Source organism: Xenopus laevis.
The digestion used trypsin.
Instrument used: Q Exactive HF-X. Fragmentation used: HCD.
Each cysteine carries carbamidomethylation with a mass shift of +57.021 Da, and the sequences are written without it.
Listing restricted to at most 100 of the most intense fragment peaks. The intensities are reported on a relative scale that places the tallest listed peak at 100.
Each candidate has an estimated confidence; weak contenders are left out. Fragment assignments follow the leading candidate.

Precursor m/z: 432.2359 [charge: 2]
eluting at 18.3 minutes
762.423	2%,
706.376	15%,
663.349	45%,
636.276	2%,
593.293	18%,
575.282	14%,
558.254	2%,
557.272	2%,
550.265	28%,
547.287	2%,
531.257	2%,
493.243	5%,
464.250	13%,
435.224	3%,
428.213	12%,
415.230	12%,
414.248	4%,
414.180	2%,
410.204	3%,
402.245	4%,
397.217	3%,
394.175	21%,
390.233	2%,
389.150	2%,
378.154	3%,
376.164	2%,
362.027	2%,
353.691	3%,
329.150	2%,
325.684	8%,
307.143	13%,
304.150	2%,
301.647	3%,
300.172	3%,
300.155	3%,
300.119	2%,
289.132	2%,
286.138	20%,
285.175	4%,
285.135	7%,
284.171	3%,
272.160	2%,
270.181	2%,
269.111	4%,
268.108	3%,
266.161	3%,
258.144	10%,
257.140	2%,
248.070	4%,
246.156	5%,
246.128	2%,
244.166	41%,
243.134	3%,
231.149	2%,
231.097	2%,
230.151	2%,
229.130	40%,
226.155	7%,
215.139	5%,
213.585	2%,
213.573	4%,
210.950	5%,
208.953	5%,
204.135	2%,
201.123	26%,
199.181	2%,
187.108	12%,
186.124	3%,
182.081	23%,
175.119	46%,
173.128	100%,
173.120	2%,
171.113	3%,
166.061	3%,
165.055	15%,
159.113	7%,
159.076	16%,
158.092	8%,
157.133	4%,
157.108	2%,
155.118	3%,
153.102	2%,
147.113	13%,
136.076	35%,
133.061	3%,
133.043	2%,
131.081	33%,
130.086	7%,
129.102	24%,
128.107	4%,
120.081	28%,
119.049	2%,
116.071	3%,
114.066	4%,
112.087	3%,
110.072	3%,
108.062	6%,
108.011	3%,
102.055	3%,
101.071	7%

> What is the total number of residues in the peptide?
It has 8 residues.

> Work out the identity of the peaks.
y1-H2O = 129.102, y1-NH3 = 130.086, imm. C(cam) = 133.043, y1 = 147.113, a2 = 173.128, b2 = 201.123, int(VLG) = 270.181, y2-H2O = 289.132, y2 = 307.143, y3-H2O = 376.164, y3 = 394.175, y4 = 493.243, y5 = 550.265, y6 = 663.349, y7 = 762.423

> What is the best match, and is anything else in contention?
TVLGVSCK 0.99

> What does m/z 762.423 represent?
m/z 762.423 is due to y7, that is, the last 7 residues (VLGVSCK), charge 1+.